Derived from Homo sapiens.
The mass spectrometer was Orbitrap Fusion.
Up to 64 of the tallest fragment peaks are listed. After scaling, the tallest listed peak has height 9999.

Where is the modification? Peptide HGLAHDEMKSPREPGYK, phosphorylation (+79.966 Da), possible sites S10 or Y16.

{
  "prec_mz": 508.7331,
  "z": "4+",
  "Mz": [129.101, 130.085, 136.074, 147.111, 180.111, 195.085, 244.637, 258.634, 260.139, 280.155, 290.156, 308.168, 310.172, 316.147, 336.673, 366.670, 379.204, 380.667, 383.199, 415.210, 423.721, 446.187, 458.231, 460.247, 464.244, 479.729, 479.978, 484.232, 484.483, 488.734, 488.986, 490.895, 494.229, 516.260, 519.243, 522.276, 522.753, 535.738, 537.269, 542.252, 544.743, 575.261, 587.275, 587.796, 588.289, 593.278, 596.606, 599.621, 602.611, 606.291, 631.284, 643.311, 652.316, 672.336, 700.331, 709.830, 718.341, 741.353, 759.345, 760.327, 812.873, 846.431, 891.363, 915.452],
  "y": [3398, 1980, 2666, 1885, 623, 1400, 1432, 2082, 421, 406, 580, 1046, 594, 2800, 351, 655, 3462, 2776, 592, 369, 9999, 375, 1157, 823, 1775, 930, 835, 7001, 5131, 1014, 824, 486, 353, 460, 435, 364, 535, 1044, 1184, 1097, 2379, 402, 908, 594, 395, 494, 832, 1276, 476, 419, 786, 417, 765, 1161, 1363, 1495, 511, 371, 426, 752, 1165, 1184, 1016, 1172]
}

A modification at S10 accounts for y7^2+ at 423.721, y4 at 464.244 and y7 at 846.431, whereas one at Y16 does not. S10 is the site: HGLAHDEMKS[Phospho]PREPGYK.

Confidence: 0.99
Fragment matches:
y1-18	129.101
y1-17	130.085
immonium Y	136.074
y1	147.111
b2	195.085
b5^2+	258.634
MK internal	260.139
b3-18	290.156
b3	308.168
y2	310.172
b6^2+	316.147
b4	379.204
b7^2+	380.667
PRE internal	383.199
y7-17^2+	415.210
y7^2+	423.721
b8^2+	446.187
y8-98^2+	458.231
y4	464.244
precursor-98^4+	484.232
precursor-98^4+ isotope	484.483
b5	516.260
y9-98^2+	522.276
PREPG internal	537.269
b10-98^2+	544.743
y10-98^2+	587.796
y10-98^2+ isotope	588.289
b6	631.284
y11-98^2+	652.316
PREPGY internal	700.331
y12-98^2+	709.830
b7	760.327
b15-98^2+	812.873
y7	846.431
b8	891.363
y8-98	915.452